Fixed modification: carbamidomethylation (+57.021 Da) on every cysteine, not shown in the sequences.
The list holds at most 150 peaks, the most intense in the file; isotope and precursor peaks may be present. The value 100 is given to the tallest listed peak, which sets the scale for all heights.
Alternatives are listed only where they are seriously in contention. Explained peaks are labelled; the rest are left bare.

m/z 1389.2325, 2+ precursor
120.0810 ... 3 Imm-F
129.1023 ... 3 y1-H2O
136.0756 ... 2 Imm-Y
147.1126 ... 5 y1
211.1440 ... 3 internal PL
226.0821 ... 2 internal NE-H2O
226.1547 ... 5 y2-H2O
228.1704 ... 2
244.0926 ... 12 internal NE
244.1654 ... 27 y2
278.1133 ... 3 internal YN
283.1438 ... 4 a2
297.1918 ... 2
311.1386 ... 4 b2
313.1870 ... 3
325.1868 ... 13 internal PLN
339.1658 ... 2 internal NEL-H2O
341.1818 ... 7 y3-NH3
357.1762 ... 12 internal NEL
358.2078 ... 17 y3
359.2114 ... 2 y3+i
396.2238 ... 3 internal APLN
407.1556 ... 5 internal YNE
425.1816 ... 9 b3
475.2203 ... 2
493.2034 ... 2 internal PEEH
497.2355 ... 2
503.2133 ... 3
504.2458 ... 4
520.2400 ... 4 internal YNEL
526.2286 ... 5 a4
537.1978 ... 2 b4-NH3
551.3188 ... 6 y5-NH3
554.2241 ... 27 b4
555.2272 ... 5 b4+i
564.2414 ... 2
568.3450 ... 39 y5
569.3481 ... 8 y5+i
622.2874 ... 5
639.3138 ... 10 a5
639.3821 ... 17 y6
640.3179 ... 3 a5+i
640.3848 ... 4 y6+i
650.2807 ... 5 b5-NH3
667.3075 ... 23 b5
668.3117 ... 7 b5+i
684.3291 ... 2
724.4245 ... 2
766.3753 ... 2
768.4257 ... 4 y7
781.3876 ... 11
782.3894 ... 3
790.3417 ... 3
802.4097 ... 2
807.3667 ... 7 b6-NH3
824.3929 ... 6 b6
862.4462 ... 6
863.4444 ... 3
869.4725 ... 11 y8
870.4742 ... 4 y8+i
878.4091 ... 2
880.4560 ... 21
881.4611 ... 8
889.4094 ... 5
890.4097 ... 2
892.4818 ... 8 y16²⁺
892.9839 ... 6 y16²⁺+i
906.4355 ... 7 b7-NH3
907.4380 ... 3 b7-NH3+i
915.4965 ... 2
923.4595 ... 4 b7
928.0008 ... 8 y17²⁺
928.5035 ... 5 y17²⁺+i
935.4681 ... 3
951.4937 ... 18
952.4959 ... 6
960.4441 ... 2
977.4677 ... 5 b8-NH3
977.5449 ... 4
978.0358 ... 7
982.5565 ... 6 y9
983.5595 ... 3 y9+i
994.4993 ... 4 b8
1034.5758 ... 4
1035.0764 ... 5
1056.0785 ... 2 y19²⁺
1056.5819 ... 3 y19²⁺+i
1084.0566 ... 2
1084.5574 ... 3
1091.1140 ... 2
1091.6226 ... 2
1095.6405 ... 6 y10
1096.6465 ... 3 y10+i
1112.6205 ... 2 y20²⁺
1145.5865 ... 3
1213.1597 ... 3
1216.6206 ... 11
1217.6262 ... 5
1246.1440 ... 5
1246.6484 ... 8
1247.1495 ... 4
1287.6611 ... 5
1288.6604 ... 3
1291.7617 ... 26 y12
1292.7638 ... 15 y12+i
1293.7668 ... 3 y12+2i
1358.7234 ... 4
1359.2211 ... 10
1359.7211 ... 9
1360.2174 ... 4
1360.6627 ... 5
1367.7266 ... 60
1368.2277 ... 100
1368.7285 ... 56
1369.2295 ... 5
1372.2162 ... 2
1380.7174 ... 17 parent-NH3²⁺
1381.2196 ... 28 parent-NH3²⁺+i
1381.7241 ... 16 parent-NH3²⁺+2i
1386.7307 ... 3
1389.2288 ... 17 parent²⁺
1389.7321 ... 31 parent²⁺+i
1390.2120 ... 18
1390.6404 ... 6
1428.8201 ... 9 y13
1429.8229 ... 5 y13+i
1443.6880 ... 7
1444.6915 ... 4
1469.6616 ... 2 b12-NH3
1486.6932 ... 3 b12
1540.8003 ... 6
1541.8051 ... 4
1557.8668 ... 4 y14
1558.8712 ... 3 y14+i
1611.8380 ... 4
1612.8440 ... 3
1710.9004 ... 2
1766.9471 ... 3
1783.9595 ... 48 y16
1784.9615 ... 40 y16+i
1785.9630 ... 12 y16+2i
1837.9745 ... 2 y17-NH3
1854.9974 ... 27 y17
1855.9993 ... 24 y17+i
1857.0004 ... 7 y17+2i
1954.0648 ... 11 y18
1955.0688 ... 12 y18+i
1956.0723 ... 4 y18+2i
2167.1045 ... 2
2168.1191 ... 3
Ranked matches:
1. FYNELR[+0.9840]VAPEEHPVLLTEAPLNPK 99%
Backbone bonds with an ion: 19 of 23 | Neutral mass: 2776.450 Da

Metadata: The sample under study is from Homo sapiens. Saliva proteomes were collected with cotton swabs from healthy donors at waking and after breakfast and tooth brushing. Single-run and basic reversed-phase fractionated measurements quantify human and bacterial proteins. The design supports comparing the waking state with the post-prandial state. Sample details: material: saliva; clinical group: healthy; fraction: 2. The peptide ions were fragmented by HCD.